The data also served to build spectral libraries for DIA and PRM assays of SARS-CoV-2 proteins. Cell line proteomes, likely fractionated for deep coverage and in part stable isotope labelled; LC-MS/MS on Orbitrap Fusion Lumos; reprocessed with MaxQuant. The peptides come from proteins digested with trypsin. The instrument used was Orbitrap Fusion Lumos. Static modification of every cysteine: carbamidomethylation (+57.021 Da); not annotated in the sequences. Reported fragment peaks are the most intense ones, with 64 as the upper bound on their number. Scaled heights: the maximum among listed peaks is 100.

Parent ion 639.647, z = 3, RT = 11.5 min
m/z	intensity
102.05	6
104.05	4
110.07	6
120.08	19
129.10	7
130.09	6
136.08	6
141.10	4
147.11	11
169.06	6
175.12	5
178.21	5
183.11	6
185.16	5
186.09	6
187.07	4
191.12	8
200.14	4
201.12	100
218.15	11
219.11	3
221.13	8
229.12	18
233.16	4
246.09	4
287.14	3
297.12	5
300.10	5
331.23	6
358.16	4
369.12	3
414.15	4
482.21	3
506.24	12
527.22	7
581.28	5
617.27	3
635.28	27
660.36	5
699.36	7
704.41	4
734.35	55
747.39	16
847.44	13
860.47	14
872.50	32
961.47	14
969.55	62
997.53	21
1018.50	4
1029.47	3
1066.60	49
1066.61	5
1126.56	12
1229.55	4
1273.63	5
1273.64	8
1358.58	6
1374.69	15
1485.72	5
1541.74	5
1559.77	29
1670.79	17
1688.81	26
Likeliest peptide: DLEGQTFEHLSAEELAK 99%
Calculated mass: 1915.9163 Da | Cleavages seen: 12 of 16 | Residues whose order the peaks leave open: D1-L2, G4-Q5, A12-E14
Peaks accounted for:
102.05	6	imm E
104.05	4	?
110.07	6	imm H
120.08	19	imm F
129.10	7	y1-H2O
130.09	6	y1-NH3
136.08	6	?
141.10	4	?
147.11	11	y1
169.06	6	internal EG-H2O
175.12	5	?
178.21	5	?
183.11	6	?
185.16	5	?
186.09	6	internal GQ
187.07	4	internal EG
191.12	8	?
200.14	4	y2-H2O
201.12	100	a2
218.15	11	y2
219.11	3	?
221.13	8	?
229.12	18	b2
233.16	4	?
246.09	4	?
287.14	3	internal GQT
297.12	5	?
300.10	5	?
331.23	6	y3
358.16	4	b3
369.12	3	?
414.15	4	?
482.21	3	?
506.24	12	?
527.22	7	?
581.28	5	?
617.27	3	?
635.28	27	?
660.36	5	y6
699.36	7	?
704.41	4	?
734.35	55	?
747.39	16	y7
847.44	13	?
860.47	14	y8
872.50	32	?
961.47	14	?
969.55	62	?
997.53	21	y9
1018.50	4	?
1029.47	3	?
1066.60	49	?
1066.61	5	?
1126.56	12	y10
1229.55	4	?
1273.63	5	?
1273.64	8	y11
1358.58	6	?
1374.69	15	y12
1485.72	5	y13-NH3
1541.74	5	?
1559.77	29	y14
1670.79	17	y15-H2O
1688.81	26	y15
Probable co-eluting peptide: VLPPPAGYVPIR (2+), giving y1 175.12, y6 704.41, y8 872.50, y9 969.55, y10 1066.60